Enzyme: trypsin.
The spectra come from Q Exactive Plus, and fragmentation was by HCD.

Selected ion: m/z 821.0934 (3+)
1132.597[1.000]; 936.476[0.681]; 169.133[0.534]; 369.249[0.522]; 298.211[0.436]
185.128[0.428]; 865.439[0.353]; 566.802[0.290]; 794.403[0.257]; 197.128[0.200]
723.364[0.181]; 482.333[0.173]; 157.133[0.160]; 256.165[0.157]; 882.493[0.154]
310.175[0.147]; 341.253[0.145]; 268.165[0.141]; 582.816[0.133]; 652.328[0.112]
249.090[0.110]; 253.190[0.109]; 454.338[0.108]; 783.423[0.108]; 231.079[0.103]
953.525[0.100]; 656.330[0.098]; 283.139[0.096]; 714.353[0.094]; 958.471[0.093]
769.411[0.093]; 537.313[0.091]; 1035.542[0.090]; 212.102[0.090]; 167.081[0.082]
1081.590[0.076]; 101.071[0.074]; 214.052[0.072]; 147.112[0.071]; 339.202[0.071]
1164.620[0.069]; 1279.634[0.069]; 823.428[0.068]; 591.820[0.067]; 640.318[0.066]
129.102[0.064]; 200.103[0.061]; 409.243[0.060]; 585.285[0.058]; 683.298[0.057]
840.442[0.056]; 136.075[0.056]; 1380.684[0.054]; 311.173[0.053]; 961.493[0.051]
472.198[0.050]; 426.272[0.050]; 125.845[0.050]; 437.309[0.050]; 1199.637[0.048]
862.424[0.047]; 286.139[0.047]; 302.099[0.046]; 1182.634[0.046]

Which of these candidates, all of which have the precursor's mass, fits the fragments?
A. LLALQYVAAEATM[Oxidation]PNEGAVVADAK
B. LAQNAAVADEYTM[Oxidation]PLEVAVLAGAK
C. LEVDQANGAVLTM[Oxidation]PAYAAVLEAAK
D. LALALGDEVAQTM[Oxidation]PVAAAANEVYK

Pick D, LALALGDEVAQTM[Oxidation]PVAAAANEVYK. Tally of matched b and y ions: 2 for A, 2 for B, 3 for C and 23 for D.

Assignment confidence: high, 99%
Annotated peaks:
mz,ion
101.071,imm. Q
129.102,y1-H2O
136.075,imm. Y
147.112,y1
157.133,a2
169.133,int(PV-CO)
185.128,b2
197.128,int(PV)
200.103,int(AQ)
231.079,int(TM[Oxidation]-H2O)
249.090,int(TM[Oxidation])
256.165,int(ALA)
268.165,int(PVA)
286.139,int(LGD)
298.211,b3
302.099,int(GDE)
310.175,y2
339.202,int(PVAA)
341.253,a4
369.249,b4
409.243,y3
454.338,a5
482.333,b5
566.802,y11(2+)
640.318,y12(2+)
652.328,y5
723.364,y6
783.423,b8
794.403,y7
865.439,y8
882.493,b9
936.476,y9
953.525,b10
1035.542,y10
1081.590,b11
1132.597,y11
1164.620,b12-H2O
1182.634,b12
1279.634,y12
1380.684,y13